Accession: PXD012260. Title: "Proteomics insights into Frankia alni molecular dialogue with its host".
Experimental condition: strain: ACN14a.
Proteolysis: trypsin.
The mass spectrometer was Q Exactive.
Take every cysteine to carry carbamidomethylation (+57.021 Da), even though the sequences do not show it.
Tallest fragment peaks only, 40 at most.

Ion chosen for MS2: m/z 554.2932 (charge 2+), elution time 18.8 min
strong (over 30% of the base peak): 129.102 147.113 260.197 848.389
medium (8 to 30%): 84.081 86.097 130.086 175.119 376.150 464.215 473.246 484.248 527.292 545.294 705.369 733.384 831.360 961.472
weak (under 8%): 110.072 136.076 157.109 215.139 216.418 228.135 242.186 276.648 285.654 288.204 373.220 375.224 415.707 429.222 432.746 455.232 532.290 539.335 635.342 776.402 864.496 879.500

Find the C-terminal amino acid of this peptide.
Lysine, K.

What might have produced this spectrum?
* RGSATPYDLK - near certain, 99%

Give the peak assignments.
84.081 = Imm-K-17, 86.097 = Imm-L/I, 129.102 = y1-18, 130.086 = y1-17, 136.076 = Imm-Y, 147.113 = y1, 242.186 = y2-18, 260.197 = y2, 276.648 = b6-18(2+), 285.654 = b6(2+), 375.224 = y3, 376.150 = int PYD, 455.232 = b5-18, 473.246 = b5, 635.342 = y5, 831.360 = b8-17, 848.389 = b8, 961.472 = b9

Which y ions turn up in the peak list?
y1, y2, y3 and y5.